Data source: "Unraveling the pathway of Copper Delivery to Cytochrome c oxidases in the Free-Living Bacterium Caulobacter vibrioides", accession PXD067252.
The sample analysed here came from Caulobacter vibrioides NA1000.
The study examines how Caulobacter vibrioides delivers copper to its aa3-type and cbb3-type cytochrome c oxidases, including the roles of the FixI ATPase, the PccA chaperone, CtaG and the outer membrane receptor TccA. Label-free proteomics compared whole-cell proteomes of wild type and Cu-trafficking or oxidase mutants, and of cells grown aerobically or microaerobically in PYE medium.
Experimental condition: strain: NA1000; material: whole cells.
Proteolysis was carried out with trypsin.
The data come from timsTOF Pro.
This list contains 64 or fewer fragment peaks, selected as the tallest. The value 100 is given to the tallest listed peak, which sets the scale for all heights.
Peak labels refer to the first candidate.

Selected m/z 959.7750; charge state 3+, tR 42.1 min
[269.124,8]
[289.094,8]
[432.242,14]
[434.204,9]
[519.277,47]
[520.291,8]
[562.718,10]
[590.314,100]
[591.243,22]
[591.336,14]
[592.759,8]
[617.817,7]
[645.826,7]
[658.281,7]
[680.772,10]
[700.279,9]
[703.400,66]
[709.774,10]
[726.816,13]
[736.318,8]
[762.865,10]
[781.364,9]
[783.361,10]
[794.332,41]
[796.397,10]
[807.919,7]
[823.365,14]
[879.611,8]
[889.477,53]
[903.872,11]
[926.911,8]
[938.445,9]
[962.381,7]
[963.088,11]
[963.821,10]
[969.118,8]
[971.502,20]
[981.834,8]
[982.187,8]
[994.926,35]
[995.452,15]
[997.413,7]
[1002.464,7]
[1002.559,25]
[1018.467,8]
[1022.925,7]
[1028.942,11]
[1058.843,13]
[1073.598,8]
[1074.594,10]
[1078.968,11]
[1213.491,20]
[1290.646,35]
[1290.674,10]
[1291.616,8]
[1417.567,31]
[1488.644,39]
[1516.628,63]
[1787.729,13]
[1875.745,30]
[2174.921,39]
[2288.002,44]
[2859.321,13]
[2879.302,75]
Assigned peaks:
432.242,y4
519.277,y5
590.314,y6
703.400,y7
889.477,y8
1002.559,y9
1073.598,y10
1290.646,y12
645.826,y12^2
781.364,b7
997.413,b9
680.772,b12^2
1417.567,b13
1516.628,b14
794.332,b15^2
1875.745,b18
994.926,b19^2
2174.921,b20
2288.002,b21
1213.491,b11-H2O
700.279,b13-H2O^2
1078.968,b20-H2O^2
938.445,precursor-CH4SO^3
289.094,internal AGC(+57.02)
434.204,internal SAM(+15.99)K
1074.594,y10 iso1
Proposed sequence: AFSAM(+15.99)KEDTSM(+15.99)EGVAGC(+57.02)ALWLASDLGK - 99%
Modified residues: oxidation on M5, oxidation on M11 and carbamidomethylation on C17; Elemental formula: C122H193N31O43S3; Theoretical neutral mass: 2876.3031 Da; Matched intensity: 61%; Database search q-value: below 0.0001; Source protein: Enoyl-[acyl-carrier-protein] reductase [NADH] (fabI, A0A0H3CEH0); Protein positions: 221-247; Protein's organism: Caulobacter vibrioides; Precursor neutral mass: 2876.303 Da; Order not shown by the fragments: A1-E7, D8-T9, S10-E12, G16-C17, D24-K27